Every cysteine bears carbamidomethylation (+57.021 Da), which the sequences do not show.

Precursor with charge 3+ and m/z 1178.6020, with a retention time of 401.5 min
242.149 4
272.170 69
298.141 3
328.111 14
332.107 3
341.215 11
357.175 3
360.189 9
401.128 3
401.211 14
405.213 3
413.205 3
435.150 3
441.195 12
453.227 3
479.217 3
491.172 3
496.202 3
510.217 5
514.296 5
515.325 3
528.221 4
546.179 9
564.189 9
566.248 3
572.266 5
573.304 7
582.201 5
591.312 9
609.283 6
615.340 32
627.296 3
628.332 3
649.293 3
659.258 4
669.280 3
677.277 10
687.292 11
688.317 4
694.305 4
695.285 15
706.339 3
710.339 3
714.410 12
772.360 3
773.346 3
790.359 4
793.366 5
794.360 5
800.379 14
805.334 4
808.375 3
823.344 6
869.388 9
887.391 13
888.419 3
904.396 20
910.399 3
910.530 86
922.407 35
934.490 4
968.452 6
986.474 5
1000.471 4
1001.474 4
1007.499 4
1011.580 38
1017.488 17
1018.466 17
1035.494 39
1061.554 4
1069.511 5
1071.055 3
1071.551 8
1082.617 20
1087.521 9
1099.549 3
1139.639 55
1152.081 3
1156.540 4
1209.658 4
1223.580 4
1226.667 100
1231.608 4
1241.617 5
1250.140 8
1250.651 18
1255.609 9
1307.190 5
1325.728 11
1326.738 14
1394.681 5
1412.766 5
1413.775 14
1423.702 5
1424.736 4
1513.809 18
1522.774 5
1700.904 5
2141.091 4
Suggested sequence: ESDSYIQVLPVYPDDLSVTSVSGATPVVTLEPR [confident, 99%]
Molecular formula: C157H249N37O55 | Error: +0.5 ppm | Share of listed intensity explained: 74% | Source protein: Death domain-containing protein (TRIADDRAFT_24276, B3RVS2) | Position in protein: 219-251 | Observed mass: 3532.784 Da
Peak assignments: {"242.149": "int IQ", "272.170": "y2", "328.111": "int PDD", "332.107": "b3", "341.215": "int IQV", "360.189": "int PVY", "401.128": "b4-H2O", "401.211": "y3", "405.213": "int YIQ", "441.195": "int PDDL", "491.172": "int YPDD", "514.296": "y4", "564.189": "b5-H2O", "572.266": "int PVYPD", "582.201": "b5", "615.340": "y5", "627.296": "int PDDLSV", "677.277": "b6-H2O", "687.292": "int PVYPDD", "695.285": "b6", "714.410": "y6", "805.334": "b7-H2O", "823.344": "b7", "904.396": "b8-H2O", "910.530": "y8", "922.407": "b8", "1007.499": "a9", "1011.580": "y9", "1017.488": "b9-H2O", "1018.466": "b9-NH3", "1035.494": "b9", "1061.554": "y21-H2O++", "1082.617": "y10", "1139.639": "y11", "1152.081": "y22++", "1226.667": "y12", "1231.608": "b11", "1241.617": "y24-NH3++", "1250.140": "y24++", "1250.651": "y24++ isotope", "1325.728": "y13", "1326.738": "y13 isotope", "1394.681": "b12", "1412.766": "y14", "1513.809": "y15"}

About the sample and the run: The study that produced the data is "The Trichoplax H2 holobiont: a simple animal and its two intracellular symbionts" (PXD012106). Source organism: Trichoplax sp. H2. The sample: material: whole animals. Digestion enzyme: trypsin. Instrument used: Q Exactive. Fragmentation used: HCD.